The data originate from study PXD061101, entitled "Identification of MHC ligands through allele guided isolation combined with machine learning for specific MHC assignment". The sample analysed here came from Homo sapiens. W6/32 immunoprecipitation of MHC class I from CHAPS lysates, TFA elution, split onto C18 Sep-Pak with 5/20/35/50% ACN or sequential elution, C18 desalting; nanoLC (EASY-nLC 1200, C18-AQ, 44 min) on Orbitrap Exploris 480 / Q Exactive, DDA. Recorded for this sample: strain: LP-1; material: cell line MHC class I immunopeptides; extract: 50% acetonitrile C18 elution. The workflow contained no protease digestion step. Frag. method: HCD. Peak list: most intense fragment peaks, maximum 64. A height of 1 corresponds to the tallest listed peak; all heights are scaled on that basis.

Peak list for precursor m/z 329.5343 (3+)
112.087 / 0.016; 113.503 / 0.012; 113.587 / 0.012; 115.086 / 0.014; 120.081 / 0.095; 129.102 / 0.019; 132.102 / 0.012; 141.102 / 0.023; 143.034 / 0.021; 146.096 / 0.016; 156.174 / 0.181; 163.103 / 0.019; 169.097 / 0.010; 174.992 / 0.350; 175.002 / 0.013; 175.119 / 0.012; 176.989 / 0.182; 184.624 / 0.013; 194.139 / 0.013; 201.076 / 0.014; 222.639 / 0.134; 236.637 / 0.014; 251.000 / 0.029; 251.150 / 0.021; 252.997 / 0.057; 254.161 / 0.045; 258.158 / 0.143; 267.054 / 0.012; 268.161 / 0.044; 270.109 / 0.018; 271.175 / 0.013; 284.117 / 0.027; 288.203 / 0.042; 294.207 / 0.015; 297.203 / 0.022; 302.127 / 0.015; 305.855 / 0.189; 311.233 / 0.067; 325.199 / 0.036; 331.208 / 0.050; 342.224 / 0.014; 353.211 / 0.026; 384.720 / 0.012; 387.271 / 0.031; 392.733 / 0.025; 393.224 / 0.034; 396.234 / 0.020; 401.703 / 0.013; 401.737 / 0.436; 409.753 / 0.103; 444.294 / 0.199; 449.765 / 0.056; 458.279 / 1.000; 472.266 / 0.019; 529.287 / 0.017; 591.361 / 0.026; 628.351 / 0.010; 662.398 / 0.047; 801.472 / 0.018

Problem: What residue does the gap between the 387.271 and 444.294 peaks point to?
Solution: The gap amounts to 57.023; the matching residue is glycine (G) at residue mass 57.021.

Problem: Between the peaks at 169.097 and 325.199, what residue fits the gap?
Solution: The gap amounts to 156.102; the matching residue is arginine (R) at residue mass 156.101.

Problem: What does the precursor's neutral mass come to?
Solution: Neutral mass = 3 × (m/z − 1.00728) = 985.581 Da.

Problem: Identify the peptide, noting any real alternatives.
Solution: APRAFGVRL
How sure: 99%

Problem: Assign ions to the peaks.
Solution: {"112.087": "imm R-NH3", "120.081": "imm F", "132.102": "y1", "141.102": "a2", "163.103": "b3++", "169.097": "b2", "194.139": "y3++", "254.161": "internal PR", "271.175": "y2-NH3", "288.203": "y2", "297.203": "a3", "305.855": "y8+++", "325.199": "b3", "387.271": "y3", "396.234": "b4", "409.753": "y7++", "444.294": "y4", "449.765": "y8-NH3++", "458.279": "y8++", "472.266": "internal PRAF", "529.287": "internal PRAFG", "591.361": "y5", "662.398": "y6", "801.472": "y7-NH3"}